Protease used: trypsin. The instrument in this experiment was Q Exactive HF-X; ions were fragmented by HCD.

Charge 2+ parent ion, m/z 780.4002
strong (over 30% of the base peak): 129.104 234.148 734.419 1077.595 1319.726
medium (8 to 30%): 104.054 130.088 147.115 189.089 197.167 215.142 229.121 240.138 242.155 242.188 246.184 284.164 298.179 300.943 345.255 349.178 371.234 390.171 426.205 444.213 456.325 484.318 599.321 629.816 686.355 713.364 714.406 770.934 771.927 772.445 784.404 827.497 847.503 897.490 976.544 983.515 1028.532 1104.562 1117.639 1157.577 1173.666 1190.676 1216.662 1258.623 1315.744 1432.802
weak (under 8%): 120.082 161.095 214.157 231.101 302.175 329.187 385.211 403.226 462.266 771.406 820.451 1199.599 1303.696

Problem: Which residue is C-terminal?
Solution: Lysine, K.

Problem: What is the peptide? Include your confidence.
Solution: TSLTEMLANHLDSK, 99%

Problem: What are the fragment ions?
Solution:
129.104: y1-H2O
234.148: y2
784.404: y7
1028.532: y9
897.490: y8
147.115: y1
1258.623: y11
284.164: b3-H2O
1157.577: y10
189.089: b2
713.364: y6
130.088: y1-NH3
599.321: y5
686.355: y12++
629.816: y11++
349.178: y3
104.054: imm. M
403.226: b4
462.266: y4
302.175: b3
161.095: a2
385.211: b4-H2O
Likely also present: KIEITELPYEVVK [z=2] - b2 242.188, y2 246.184, y3 345.255, b3 371.234, b4 484.318, y6 734.419, b7 827.497, y7 847.503, y8 976.544, y9 1077.595, y10 1190.676, b10 1216.662, y11 1319.726, y12 1432.802